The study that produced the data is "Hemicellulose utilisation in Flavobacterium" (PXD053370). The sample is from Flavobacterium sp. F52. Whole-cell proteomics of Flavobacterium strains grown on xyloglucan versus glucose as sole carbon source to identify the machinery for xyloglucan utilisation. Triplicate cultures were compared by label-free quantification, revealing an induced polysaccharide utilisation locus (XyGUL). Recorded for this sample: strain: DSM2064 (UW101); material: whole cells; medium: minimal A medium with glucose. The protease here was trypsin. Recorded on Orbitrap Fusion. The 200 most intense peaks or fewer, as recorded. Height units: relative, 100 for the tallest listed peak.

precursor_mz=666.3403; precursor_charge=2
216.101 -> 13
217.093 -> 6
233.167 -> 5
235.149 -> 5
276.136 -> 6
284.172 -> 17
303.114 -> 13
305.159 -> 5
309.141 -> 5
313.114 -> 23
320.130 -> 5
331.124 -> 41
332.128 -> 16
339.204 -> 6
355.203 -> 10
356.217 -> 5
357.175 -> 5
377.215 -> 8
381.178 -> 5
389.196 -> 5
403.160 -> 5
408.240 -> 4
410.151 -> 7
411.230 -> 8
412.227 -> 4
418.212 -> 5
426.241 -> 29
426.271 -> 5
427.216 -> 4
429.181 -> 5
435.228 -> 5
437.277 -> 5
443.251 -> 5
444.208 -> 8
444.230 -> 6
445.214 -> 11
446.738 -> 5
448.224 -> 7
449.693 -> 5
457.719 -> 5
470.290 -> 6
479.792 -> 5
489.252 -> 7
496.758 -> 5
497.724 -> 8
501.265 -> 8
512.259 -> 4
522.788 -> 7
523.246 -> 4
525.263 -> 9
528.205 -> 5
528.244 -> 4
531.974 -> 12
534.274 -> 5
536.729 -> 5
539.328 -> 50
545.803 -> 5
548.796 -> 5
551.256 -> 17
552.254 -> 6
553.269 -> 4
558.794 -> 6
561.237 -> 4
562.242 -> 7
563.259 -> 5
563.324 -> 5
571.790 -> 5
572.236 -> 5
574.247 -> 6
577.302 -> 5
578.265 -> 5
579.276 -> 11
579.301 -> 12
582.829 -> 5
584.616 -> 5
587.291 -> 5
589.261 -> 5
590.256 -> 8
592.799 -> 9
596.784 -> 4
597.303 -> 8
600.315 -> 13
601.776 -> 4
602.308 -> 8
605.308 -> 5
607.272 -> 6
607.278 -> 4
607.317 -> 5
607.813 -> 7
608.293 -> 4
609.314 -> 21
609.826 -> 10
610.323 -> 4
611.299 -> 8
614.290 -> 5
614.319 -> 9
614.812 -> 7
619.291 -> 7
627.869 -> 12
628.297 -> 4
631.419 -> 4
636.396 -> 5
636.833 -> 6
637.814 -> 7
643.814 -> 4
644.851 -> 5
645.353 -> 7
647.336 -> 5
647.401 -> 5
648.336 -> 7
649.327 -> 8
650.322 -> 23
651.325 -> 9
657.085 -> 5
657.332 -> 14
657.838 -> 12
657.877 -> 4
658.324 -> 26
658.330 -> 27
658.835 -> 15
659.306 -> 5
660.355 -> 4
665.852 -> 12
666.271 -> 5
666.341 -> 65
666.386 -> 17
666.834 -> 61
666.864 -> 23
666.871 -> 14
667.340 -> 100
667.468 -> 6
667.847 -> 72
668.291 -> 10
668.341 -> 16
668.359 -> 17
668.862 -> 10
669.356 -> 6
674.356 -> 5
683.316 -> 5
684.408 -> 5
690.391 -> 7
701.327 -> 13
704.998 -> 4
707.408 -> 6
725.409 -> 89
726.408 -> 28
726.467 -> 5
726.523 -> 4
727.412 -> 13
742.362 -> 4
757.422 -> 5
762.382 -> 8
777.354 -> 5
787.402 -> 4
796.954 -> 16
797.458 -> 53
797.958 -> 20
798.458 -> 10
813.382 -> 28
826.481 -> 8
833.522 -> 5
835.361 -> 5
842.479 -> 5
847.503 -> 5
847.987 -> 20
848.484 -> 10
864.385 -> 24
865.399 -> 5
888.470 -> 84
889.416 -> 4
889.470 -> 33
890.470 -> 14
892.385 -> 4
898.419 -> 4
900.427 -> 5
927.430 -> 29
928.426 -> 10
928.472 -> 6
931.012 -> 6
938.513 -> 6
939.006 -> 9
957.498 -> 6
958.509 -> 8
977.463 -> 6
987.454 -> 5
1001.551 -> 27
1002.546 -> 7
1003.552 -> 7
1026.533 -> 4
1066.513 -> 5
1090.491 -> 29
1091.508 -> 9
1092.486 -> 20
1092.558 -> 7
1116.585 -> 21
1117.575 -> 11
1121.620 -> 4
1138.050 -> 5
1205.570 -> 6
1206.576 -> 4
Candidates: {"NTDLYWLAAHK": "near certain"}
Modifications: none; Elemental formula: C62H90N16O17; Explained intensity: 31%; Cleavages seen: 9 of 10; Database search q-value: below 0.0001; Observed mass: 1330.666 Da; Order taken from the database: H10-K11
Marked peaks:
* 725.409 = y6
* 888.470 = y7
* 666.341 = p++
* 539.328 = y5
* 331.124 = b3
* 889.470 = y7 isotope
* 426.241 = y4
* 726.408 = y6 isotope
* 1001.551 = y8
* 313.114 = b3-H2O
* 609.314 = y10++
* 1116.585 = y9
* 284.172 = y2
* 332.128 = b3 isotope
* 890.470 = y7 2nd isotope
* 657.332 = p-H2O++
* 600.315 = y10-H2O++
* 216.101 = b2
* 727.412 = y6 2nd isotope
* 657.838 = p-H2O++ isotope
* 579.276 = a5
* 355.203 = y3
* 444.208 = b4
* 590.256 = b5-NH3
* 1003.552 = y8 2nd isotope
* 1002.546 = y8 isotope
* 558.794 = y9++
* 607.272 = b5
* 977.463 = b8
* 534.274 = int. YWLA
* 589.261 = b5-H2O
* 889.416 = b7-NH3